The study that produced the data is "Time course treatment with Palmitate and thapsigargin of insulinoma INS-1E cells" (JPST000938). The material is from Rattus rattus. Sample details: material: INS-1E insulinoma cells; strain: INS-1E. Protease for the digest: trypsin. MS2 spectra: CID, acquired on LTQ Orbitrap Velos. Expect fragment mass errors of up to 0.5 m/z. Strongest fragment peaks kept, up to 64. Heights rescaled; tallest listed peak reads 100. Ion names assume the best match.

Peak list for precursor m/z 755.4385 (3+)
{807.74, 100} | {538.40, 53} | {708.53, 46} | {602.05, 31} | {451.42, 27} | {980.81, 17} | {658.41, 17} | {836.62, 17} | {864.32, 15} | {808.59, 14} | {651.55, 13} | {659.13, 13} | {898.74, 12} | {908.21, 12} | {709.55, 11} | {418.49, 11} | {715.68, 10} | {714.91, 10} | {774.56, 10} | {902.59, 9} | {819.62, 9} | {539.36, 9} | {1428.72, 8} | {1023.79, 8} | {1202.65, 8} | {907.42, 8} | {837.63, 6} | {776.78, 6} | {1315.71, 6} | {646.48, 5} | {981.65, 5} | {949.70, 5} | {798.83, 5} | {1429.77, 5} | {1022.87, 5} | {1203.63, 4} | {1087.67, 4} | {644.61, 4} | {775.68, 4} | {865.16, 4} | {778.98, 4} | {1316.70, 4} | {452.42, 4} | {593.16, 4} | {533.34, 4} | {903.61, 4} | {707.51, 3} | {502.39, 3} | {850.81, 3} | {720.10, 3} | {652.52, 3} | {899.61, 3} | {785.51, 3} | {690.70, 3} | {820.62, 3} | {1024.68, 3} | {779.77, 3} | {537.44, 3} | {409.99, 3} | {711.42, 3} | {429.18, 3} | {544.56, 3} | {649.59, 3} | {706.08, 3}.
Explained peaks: 451.42 = y1+, 538.40 = y2+, 651.55 = y3+, 708.53 = y4+, 836.62 = y5+, 949.70 = y6+, 418.49 = b1+, 533.34 = b2+, 646.48 = b3+, 774.56 = b4+, 902.59 = b5+, 1087.67 = b7+, 544.56 = b7++, 1202.65 = b8+, 602.05 = b8++, 1315.71 = b9+, 658.41 = b9++, 714.91 = b10++, 778.98 = b11++, 807.74 = b12++, 864.32 = b13++, 819.62 = y5-NH3+, 706.08 = b10-H2O++, 898.74 = b14-H2O++, 452.42 = y1+ 13C, 539.36 = y2+ 13C, 652.52 = y3+ 13C, 709.55 = y4+ 13C, 775.68 = b4+ 13C, 820.62 = y5-NH3+ 13C, 837.63 = y5+ 13C, 903.61 = b5+ 13C, 1203.63 = b8+ 13C, 1316.70 = b9+ 13C
Best hit: [iTRAQ8plex]-LDLQQGQDLLQGLSK[iTRAQ8plex]
Chance of being right: 0.99
Other candidates: none in contention
PTMs: an iTRAQ 8-plex tag on the N-terminus and an iTRAQ 8-plex tag on K15 | Formula: C85[13C]14H170N26[15N]2O31 | Calculated mass: 2263.2997 Da | Precursor error: -2.7 ppm | Share of listed intensity explained: 74% | Bonds covered: 13 of 14 | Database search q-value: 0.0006 | Protein: RNA helicase (Mov10, A6K3P8) | Position in protein: 954-968 | Observed mass: 2263.294 Da